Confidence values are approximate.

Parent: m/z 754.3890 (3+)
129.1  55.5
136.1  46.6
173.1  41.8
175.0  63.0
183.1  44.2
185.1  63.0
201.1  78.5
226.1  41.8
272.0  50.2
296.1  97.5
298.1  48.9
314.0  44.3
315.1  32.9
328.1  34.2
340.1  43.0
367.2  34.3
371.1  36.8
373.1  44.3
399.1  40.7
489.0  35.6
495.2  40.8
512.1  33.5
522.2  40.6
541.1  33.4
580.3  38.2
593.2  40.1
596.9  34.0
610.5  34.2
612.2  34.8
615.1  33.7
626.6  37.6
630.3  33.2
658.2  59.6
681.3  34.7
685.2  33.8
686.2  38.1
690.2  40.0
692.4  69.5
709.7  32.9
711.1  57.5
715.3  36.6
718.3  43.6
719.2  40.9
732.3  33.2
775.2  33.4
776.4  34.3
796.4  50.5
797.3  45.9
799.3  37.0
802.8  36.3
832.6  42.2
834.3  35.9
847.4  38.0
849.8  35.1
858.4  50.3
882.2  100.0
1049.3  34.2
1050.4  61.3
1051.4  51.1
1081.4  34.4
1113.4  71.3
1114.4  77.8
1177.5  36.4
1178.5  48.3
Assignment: LSLAIVDIGHQ(+0.98)TTDFLM(+15.99)VDR
Probability correct: 50%
Runners-up: LSLAIVDIGHQTTDFLM(+15.99)VDR isolated at M+1 (prob. 5%)
Either deamidation, or the instrument picked a heavier isotope.
What each peak is for the leading candidate: y1 +R (175.0); y6 (796.4); y9 +TTD (1113.4); y11++ +HQ(+0.98) (690.2); y13++ +IG (775.2); b2 +LS (201.1); b3 +L (314.0); a2 (173.1)

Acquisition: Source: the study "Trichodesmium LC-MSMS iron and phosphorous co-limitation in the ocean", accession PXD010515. Biological source: Trichodesmium erythraeum IMS101. Sample details: strain: IMS101. Digestion enzyme: trypsin. MS used: Orbitrap Fusion. MS2 resolution: low (0.5 m/z tolerance).